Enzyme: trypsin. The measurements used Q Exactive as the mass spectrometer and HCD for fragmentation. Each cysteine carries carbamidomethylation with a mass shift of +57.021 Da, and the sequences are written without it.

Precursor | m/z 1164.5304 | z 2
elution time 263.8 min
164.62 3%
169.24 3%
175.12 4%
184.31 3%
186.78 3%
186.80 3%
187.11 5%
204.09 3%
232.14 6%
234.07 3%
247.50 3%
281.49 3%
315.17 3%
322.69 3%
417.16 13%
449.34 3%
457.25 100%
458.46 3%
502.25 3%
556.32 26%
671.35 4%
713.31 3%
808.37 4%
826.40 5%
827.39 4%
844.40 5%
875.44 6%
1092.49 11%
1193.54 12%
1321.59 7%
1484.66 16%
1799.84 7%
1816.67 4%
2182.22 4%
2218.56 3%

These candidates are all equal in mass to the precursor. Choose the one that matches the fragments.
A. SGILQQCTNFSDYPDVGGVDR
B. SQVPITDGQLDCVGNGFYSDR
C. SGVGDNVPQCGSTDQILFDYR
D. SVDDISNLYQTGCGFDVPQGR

The answer is D.

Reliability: very strong, 99%
Ions assigned: y1 +R (175.12) | y2 +G (232.14) | y4 +PQ (457.25) | y5 +V (556.32) | y6 +D (671.35) | y8 +GF (875.44) | y10 +GC (1092.49) | y11 +T (1193.54) | y12 +Q (1321.59) | y13 +Y (1484.66) | b2 +SV (187.11) | b4 +DD (417.16) | b8 (844.40) | b7-H2O (713.31) | b8-H2O (826.40) | b8-NH3 (827.39) | ISN internal (315.17)